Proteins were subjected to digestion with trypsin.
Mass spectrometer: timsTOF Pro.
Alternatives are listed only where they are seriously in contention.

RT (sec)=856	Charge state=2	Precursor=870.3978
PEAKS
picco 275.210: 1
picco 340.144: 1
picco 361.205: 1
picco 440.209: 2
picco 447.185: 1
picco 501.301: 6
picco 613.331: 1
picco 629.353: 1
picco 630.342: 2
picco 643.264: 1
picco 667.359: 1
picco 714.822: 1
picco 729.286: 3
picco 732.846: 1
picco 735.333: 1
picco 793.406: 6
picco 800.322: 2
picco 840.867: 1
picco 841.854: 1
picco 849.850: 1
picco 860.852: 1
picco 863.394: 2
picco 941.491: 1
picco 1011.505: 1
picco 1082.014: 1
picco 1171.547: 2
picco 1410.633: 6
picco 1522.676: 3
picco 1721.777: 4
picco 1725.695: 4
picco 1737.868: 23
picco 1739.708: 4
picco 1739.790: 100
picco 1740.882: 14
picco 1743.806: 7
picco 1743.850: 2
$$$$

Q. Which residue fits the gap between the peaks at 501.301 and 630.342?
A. For a gap of 129.041, the match is glutamate (E), with residue mass 129.043.

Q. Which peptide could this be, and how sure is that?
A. (pyro)-QTVQEC(cam)AFYEPEKK [near certain]

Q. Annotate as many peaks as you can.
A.
y2 275.210
b4 440.209
y4 501.301
y5 630.342
y11^2+ 714.822
b6 729.286
y6 793.406
b7 800.322
y8 1011.505
y9 1171.547
y11-18 1410.633
p 1739.790

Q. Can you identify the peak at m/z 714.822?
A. The ion y11^2+ accounts for m/z 714.822: the last 11 residues (QECAFYEPEKK), charge 2+.

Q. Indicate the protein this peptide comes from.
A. Phosphatidylglycerol--prolipoprotein diacylglyceryl transferase (lgt, B2UR45), residues 329 to 342.

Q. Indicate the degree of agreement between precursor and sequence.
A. Computed m/z 870.4009, giving -3.6 ppm error.

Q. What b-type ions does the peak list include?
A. b4, b6 and b7.